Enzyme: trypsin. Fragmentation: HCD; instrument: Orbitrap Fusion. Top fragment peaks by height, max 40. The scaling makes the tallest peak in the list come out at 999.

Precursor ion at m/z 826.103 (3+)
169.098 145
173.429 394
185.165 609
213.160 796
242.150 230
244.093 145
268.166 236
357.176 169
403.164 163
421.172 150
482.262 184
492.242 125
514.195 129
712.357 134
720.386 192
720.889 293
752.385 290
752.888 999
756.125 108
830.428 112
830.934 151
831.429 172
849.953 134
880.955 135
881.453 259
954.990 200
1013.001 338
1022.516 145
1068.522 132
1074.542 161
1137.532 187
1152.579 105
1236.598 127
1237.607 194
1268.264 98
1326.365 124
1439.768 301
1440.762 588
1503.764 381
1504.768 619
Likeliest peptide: VLLQDFTGVPAVVDLAAM[Oxidation]RDAMK (weak, 50%); alternatively VLLQDFTGVPAVVDLAAMRDAM[Oxidation]K (very weak, 35%)
Fragment matches (first sequence): 185.165 a(2), 213.160 b(2), 268.166 internal-VPA, 357.176 internal-LQD, 421.172 internal-DFTG, 482.262 internal-PAVVD, 720.386 y(14)-CH4SO^2+, 720.889 y(14)-CH4SO^2+ isotope, 752.385 y(14)^2+, 830.428 y(16)^2+, 830.934 y(16)^2+ isotope, 831.429 y(16)^2+ 2nd isotope, 880.955 y(17)^2+, 881.453 y(17)^2+ isotope, 1022.516 y(9), 1137.532 y(10), 1236.598 y(11), 1439.768 y(14)-CH4SO, 1503.764 y(14), 1504.768 y(14) isotope